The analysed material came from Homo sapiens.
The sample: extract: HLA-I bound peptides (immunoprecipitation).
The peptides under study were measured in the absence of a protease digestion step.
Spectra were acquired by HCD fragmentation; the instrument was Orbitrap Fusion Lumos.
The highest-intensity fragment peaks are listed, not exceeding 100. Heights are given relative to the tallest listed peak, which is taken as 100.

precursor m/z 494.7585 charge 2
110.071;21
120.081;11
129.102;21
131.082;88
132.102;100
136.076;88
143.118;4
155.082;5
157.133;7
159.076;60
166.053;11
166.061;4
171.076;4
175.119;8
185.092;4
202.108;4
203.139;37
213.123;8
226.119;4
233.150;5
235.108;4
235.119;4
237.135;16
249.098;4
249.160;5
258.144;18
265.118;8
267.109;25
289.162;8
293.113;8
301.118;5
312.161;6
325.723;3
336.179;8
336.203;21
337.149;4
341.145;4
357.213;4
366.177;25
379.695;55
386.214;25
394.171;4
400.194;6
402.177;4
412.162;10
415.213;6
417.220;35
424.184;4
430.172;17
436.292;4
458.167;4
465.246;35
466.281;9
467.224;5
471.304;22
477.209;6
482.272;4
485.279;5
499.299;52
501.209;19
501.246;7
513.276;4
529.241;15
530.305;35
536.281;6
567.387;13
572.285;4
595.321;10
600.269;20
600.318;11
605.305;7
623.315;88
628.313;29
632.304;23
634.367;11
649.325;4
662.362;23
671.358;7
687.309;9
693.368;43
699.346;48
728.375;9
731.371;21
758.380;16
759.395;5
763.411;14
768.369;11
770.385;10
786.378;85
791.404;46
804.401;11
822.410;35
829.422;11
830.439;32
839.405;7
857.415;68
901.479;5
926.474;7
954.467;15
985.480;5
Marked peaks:
ion	m/z
y1 +L	132.102
y2 +A	203.139
y5 +HEY	632.304
y6 +V	731.371
y7 +V	830.439
y8 +A	901.479
b2 +SA	159.076
b3 +V	258.144
b4 +V	357.213
b6 +HE	623.315
b6^2+	312.161
b7 +Y	786.378
b8 +A	857.415
b6-H2O	605.305
b7-H2O	768.369
b8-H2O	839.405
a2	131.082
a6	595.321
a7	758.380
a8	829.422
int. YA	235.108
int. VH	237.135
int. HE-H2O	249.098
int. EY-CO	265.118
int. HE	267.109
int. EY	293.113
int. VVH	336.203
int. VHE	366.177
int. HEY-H2O	412.162
int. HEY	430.172
int. VVHE	465.246
int. HEYA	501.209
int. VHEY	529.241
imm. H	110.071
imm. Y	136.076
Best candidate: SAVVHEYAL 99%
Modified residues: none; Theoretical neutral mass: 987.5025 Da; Mass error: -0.1 ppm; Backbone bonds with an ion: 7 of 8; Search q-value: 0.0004; Organism: Homo sapiens; Order not shown by the fragments: H5-E6